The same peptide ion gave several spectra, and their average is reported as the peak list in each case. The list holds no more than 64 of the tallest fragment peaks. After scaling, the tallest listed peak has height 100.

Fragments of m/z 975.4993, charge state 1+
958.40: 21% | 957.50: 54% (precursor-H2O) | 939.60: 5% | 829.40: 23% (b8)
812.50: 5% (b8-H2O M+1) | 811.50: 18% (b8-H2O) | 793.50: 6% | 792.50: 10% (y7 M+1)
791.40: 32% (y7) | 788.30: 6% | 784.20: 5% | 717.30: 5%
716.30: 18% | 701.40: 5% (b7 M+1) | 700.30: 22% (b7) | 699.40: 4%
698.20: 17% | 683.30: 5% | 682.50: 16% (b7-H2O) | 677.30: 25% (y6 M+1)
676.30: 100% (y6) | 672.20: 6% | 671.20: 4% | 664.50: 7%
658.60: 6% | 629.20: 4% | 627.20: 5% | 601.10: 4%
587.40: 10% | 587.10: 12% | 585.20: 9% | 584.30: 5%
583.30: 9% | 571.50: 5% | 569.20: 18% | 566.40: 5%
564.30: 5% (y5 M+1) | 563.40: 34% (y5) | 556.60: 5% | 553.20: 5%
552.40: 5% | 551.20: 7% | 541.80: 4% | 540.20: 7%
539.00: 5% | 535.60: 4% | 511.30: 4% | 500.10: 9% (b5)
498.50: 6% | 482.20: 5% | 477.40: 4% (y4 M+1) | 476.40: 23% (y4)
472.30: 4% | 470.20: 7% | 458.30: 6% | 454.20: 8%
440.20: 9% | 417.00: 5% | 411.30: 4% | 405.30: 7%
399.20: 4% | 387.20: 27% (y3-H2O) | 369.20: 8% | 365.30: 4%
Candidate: ALDLSAEEK
Confidence: confident
Competing matches: none in contention
Theoretical neutral mass: 974.4920 Da; Cleavages seen: 6 of 8; From protein: Ribosome-binding ATPase YchF (ychF, P0ABU2); Residues: 180-188; Residues the ladder does not order: A1-L2, A6-E7

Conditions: The sample material stems from Escherichia coli. These are CID spectra. Expect fragment mass errors of up to 0.5 m/z.